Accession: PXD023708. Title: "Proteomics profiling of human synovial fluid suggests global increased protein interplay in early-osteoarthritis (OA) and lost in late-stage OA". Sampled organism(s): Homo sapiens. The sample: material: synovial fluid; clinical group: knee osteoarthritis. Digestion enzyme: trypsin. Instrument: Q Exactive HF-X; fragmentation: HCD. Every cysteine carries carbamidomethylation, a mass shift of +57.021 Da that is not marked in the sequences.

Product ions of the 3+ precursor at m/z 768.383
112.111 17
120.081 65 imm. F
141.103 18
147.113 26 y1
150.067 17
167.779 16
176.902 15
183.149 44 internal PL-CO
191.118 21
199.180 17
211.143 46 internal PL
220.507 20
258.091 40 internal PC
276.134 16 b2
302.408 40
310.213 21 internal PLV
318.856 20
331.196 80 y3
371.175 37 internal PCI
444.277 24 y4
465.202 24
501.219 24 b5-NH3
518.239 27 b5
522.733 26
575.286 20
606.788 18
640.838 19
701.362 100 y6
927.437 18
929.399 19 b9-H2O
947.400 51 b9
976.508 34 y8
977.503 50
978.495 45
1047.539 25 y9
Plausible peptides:
- QFGGQPCTAPLVAFQPCIPSK: 0.90
PTMs: only the fixed ones
Formula: C103H159N27O29S2
Theoretical neutral mass: 2302.1238 Da
Intensity explained: 62%
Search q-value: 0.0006
Order not fixed by the main ion series: Q1-F2, G3-Q5, P6-A9, P10-V12, F14-Q15, P16-C17, P19-S20